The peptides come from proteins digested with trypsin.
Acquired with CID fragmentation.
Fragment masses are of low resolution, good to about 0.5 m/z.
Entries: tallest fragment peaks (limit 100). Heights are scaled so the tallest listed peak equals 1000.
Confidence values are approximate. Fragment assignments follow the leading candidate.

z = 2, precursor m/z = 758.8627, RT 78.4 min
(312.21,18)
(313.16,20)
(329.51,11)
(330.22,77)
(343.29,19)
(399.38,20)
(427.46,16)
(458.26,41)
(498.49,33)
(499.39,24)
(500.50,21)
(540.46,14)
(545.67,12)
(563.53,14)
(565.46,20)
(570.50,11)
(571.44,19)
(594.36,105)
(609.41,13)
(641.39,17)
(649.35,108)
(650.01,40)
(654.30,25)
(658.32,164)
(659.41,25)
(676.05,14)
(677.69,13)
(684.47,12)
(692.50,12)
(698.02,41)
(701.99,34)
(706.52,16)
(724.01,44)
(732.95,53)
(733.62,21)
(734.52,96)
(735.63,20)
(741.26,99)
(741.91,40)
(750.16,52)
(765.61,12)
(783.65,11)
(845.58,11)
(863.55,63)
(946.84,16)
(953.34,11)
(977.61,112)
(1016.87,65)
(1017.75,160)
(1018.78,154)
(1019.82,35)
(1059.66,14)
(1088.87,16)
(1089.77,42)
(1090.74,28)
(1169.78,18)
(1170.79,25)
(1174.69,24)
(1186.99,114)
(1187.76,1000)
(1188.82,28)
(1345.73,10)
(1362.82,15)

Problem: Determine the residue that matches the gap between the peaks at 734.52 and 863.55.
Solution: Observed difference: 129.03. Matching residue: glutamate (E). Residue mass: 129.04.

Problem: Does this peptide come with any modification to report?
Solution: Yes. Modification entry: a heavy SILAC label on K13.

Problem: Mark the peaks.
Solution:
343.29: y3+
458.26: y4+
571.44: y5+
734.52: y6+
863.55: y7+
977.61: y8+
1187.76: y10+
594.36: y10++
658.32: y11++
701.99: y12++
330.22: b3+
1059.66: b9+
1174.69: b10+
1170.79: y10-NH3+
649.35: y11-H2O++
313.16: b3-NH3+
399.38: a4+
750.16: precursor-H2O++
735.63: y6+ iso1
1188.82: y10+ iso1

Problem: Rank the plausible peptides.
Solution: NSQPLNEYIDGMK[+8.0142] 99%

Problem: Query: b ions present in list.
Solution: b3, b9 and b10.

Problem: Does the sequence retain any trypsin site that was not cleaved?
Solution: No, none.

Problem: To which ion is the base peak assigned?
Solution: The ion y10+ accounts for m/z 1187.76: the last 10 residues (PLNEYIDGMK), charge 1+.